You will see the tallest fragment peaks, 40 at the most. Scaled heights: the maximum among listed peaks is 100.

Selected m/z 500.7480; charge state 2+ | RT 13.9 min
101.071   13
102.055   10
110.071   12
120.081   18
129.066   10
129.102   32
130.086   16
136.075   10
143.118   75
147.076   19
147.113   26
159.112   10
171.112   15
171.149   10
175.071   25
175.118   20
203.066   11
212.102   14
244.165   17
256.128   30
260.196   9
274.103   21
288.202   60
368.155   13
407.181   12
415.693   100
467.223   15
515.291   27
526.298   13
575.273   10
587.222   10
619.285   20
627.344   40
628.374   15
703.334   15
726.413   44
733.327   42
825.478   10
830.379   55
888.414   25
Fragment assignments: 147.113 (y1 +K), 244.165 (y2 +P), 619.285 (y5 +C(cam)QS), 733.327 (y6 +N), 830.379 (y7 +P), 415.693 (y7 2+), 171.112 (b2 +GI), 129.102 (y1-H2O), 130.086 (y1-NH3), 407.181 (y7-NH3 2+), 143.118 (a2), 587.222 (internal PNC(cam)QS), 101.071 (immonium Q)
Top candidate: GIPNC(cam)QSPK - 99%
Modified residues: carbamidomethylation on C5; Chemical formula: C41H69N13O14S; Precursor mass error: +0.7 ppm; Bond coverage: 5 of 8; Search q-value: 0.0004; Protein match: Uncharacterized protein LOC116307005 (LOC116307005, A0A6P8J4T9); Position in protein: 2210-2218

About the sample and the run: Sample source (organism): Actinia fragacea. Experimental condition: material: nematocysts; extract: SDT buffer protein extract, trypsin digest. Digestion protease: trypsin. Data acquired on Q Exactive HF.